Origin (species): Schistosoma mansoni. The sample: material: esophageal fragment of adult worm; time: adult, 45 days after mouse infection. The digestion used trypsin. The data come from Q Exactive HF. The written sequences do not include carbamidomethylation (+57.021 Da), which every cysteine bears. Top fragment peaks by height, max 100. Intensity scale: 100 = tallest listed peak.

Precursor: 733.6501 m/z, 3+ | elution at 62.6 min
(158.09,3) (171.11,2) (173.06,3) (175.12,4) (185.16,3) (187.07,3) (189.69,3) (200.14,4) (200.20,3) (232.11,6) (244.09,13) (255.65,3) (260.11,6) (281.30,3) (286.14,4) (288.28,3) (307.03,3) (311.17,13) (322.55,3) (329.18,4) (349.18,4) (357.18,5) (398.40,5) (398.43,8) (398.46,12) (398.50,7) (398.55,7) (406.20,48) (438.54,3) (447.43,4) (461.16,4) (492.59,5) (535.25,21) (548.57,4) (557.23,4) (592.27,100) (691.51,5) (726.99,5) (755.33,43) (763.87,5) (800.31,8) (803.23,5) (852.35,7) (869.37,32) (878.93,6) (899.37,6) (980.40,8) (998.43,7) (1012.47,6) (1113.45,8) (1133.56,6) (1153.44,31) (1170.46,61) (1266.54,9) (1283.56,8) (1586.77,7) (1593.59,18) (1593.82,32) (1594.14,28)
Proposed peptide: ADGINWCVIGDENYGEGSSR
Confidence: high
Runners-up: none
Modified residues: only the fixed ones
Calculated monoisotopic mass: 2197.9335 Da
Mass error: -2.3 ppm
Cleavages seen: 14 of 19
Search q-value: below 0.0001
Protein: Aconitate hydratase, mitochondrial (A0A3Q0KGR3)
Taxon: Schistosoma mansoni
Neutral mass: 2197.928 Da
Residues whose order the peaks leave open: A1-D2, N5-V8
Matched peaks: 592.27 y6 | 1170.46 y11 | 406.20 y4 | 755.33 y7 | 869.37 y8 | 1153.44 y11-NH3 | 535.25 y5 | 244.09 b3 | 1266.54 y12-NH3 | 1283.56 y12 | 800.31 b7-NH3 | 980.40 y9-H2O | 1113.45 y10 | 852.35 y8-NH3 | 998.43 y9 | 232.11 internal-CV-CO | 899.37 b8-NH3 | 260.11 internal-CV | 1012.47 b9-NH3 | 357.18 b4 | 349.18 y3 | 175.12 y1 | 286.14 internal-DGI | 461.16 internal-NWC | 557.23 y10^2+ | 329.18 a4 | 187.07 b2 | 158.09 y1-NH3 | 173.06 internal-DG | 171.11 internal-GI